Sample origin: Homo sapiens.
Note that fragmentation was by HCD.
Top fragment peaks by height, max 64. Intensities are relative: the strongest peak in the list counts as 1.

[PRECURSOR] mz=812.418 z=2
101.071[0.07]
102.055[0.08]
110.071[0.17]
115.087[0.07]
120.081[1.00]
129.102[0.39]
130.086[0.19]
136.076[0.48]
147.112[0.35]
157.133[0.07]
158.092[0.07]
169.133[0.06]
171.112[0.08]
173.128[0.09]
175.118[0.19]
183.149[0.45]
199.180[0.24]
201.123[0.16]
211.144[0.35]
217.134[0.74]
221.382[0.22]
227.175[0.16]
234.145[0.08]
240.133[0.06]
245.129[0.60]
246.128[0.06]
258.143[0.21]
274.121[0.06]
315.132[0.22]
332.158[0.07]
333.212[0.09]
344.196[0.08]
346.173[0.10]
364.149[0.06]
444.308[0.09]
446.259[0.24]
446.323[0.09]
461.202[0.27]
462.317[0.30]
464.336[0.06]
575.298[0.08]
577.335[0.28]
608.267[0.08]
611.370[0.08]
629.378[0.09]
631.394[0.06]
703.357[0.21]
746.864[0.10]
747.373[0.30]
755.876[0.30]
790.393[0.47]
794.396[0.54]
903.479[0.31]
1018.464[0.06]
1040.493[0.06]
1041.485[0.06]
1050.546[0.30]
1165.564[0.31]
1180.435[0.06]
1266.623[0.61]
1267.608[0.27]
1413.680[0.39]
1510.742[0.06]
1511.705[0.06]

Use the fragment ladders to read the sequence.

The 2+ precursor ion, m/z 812.418, has neutral mass 1622.821 Da.

The y series is read from the C-terminus and starts from water plus a proton (19.018):
y1 147.112: +128.094 = K
y? 446.259: +299.147 = tentatively L/I + W, order unknown
y? 575.298: +129.039 = E
y? 703.357: +128.059 = Q
y? 790.393: +87.036 = S
y? 903.479: +113.086 = L/I
y? 1050.546: +147.067 = F
y? 1165.564: +115.018 = D
y? 1266.623: +101.059 = T
y? 1413.680: +147.057 = F
y? 1510.742: +97.062 = P
Delta mass, final y ion to intact peptide (MH+): 113.09 = L/I

From these steps alone: LPFTDFLSQE{299.147}K. Read L as L or I.

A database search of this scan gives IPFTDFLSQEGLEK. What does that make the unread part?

The gap of 299.147 is GLE, calculated 299.148.
The whole peptide comes to 1622.819 Da, against 1622.821 measured.

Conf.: 0.99
Fragment assignments: 101.071: immonium Q, 102.055: immonium E, 120.081: immonium F, 129.102: y(1)-H2O, 130.086: y(1)-NH3, 147.112: y(1), 171.112: internal GL, 173.128: internal LS-CO, 183.149: a(2), 201.123: internal LS, 211.144: b(2), 217.134: internal PF-CO, 245.129: internal PF, 258.143: y(2)-H2O, 315.132: internal QEG, 346.173: internal PFT, 364.149: internal FTD, 446.259: y(4), 461.202: internal PFTD, 575.298: y(5), 608.267: internal PFTDF, 703.357: y(6), 746.864: y(13)-H2O^2+, 747.373: y(13)-NH3^2+, 755.876: y(13)^2+, 790.393: y(7), 903.479: y(8), 1050.546: y(9), 1165.564: y(10), 1266.623: y(11), 1413.680: y(12), 1510.742: y(13)